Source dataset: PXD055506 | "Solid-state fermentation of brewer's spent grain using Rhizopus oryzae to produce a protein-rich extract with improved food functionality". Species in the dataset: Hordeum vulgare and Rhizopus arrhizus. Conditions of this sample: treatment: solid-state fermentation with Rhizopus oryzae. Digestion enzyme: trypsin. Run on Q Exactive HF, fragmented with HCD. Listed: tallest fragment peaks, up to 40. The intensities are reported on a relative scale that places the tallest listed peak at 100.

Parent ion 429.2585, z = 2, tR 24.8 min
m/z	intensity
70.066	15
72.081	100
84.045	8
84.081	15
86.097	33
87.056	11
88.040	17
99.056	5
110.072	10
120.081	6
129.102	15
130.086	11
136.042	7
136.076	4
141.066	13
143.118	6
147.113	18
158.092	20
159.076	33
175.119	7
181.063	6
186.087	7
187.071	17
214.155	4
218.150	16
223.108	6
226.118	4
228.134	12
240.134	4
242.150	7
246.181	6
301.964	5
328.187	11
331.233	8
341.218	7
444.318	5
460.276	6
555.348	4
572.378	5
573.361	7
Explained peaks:
72.081,V immonium
84.045,Q-NH3 immonium
84.081,K-NH3 immonium
86.097,L/I immonium
88.040,a1
129.102,y1-H2O
130.086,y1-NH3
147.113,y1
159.076,a2
187.071,b2
214.155,internal QI-CO
218.150,y2
228.134,internal VQ
242.150,internal QI
331.233,y3
341.218,internal VQI
444.318,y4
555.348,y5-NH3
572.378,y5
Top candidate: DAVQIIAK
Match confidence: 0.99
Chemical formula: C38H68N10O12
Bond coverage: 6 of 7
Observed mass: 856.502 Da